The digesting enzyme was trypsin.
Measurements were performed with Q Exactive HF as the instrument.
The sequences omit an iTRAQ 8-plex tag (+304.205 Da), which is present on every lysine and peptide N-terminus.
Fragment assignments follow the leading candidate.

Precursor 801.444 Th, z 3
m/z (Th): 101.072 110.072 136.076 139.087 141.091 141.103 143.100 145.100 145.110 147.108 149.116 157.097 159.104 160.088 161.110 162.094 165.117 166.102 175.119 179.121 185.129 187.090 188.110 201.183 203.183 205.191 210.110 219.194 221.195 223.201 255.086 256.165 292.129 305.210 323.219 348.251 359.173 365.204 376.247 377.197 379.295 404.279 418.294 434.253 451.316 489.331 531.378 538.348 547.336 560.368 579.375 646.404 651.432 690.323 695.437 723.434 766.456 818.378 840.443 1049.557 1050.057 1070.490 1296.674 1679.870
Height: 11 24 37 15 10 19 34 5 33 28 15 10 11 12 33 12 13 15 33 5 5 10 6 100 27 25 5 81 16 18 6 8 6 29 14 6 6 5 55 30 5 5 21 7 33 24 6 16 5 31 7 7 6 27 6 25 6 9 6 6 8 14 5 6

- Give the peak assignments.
  - 376.247: b1
- 136.076: imm(Y)
- 175.119: y1
- 560.368: b3
- 377.197: y3
- 305.210: cleaved tag
- 690.323: y6
- 723.434: b4
- 489.331: b2
- 101.072: imm(Q)
- 818.378: y7
- 1679.870: y12
- 695.437: a4
- 348.251: a1
- 840.443: y12++
- 359.173: PFN internal

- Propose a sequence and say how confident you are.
  1. AIAYPFNAKQPTDMAR: 0.99

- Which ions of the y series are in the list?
  y1, y3, y6, y7 and y12.

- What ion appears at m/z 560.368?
  m/z 560.368 = b3; the first 3 residues (AIA), charge 1+.

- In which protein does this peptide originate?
  Calcium dependent secretion activator (A0A3Q1GJW7), residues 92 to 107; number of other genes with the same peptide: 4.